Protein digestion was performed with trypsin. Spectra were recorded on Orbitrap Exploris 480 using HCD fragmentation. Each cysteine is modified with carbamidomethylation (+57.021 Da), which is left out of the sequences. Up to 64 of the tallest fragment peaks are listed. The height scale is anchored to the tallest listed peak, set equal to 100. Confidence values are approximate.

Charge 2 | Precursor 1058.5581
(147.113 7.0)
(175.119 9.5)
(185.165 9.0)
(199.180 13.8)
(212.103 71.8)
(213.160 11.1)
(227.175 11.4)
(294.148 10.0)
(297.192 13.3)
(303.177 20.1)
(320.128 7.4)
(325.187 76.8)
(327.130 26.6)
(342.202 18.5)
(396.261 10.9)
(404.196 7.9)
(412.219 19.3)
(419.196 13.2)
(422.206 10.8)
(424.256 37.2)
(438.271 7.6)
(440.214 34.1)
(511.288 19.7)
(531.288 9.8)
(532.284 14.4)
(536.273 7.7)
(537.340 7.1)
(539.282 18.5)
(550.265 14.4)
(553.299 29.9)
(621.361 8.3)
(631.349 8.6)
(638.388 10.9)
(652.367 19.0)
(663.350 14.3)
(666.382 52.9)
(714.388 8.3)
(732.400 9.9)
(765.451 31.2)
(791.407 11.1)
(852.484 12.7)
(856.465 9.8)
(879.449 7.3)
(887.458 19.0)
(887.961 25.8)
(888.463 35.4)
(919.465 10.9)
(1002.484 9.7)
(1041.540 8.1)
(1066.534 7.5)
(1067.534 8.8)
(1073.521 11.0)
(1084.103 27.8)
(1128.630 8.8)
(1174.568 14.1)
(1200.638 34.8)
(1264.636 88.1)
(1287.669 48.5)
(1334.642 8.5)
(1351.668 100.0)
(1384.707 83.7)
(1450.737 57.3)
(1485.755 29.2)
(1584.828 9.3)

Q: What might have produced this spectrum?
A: {"LLDPNIVSPTFQQLQQM(+15.99)K": "near certain"}

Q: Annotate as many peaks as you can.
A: {"y11+": 1351.67, "y10+": 1264.64, "int. PNI": 325.19, "y12+": 1450.74, "b6+": 666.38, "y11-CH4SO+": 1287.67, "int. PNIV": 424.26, "y15++ iso1": 888.46, "y10-CH4SO+": 1200.64, "int. LDPN": 440.21, "b7+": 765.45, "b5+": 553.30, "int. DPN": 327.13, "y15++": 887.96, "int. PNIVS": 511.29, "b3+": 342.20, "y4+": 550.27, "y5+": 663.35, "a2+": 199.18, "b8+": 852.48, "b2+": 227.18, "y6+": 791.41, "a6+": 638.39, "y7+": 919.47, "y3+": 422.21, "y2+": 294.15, "y8+ iso1": 1067.53, "y11-NH3+": 1334.64, "y3-H2O+": 404.20, "b5-NH3+": 536.27, "y8+": 1066.53, "y15-NH3++": 879.45, "y1+": 147.11}